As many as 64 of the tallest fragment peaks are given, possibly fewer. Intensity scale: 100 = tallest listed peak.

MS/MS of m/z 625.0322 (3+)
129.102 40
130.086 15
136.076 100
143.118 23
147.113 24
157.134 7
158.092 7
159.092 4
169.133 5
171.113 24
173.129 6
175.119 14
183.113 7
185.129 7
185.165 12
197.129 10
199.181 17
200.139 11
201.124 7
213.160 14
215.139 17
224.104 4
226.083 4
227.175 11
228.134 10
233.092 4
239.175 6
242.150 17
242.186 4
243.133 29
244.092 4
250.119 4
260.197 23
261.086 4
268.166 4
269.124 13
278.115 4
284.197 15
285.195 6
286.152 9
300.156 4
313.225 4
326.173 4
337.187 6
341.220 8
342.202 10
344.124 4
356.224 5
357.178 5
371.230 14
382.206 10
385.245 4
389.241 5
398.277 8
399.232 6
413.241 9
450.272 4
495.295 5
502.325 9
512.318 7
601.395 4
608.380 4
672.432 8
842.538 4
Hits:
1) LLK[Carbamyl]NIENYGLAVLEIK	0.85
2) none of these	0.15
Mods: carbamylation on K3
Precursor mass error: +1.5 ppm
Explained intensity: 52%
Residues whose order the peaks leave open: I5-Y8, G9-L10
Ions assigned: y1-H2O at 129.10; y1-NH3 at 130.09; Imm-Y at 136.08; y1 at 147.11; a2 at 199.18; b2 at 227.18; int GLA at 242.15; y2-H2O at 242.19; y2 at 260.20; int LAV at 284.20; int GLAV at 341.22; int VLE at 342.20; int NIE at 357.18; y3-H2O at 371.23; y3 at 389.24; b3 at 398.28; int AVLE at 413.24; b4-NH3 at 495.30; y4 at 502.33; b4 at 512.32; y5 at 601.40; b5-NH3 at 608.38; y6 at 672.43; y8 at 842.54

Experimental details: For digestion, trypsin was used. Spectra were acquired by HCD fragmentation.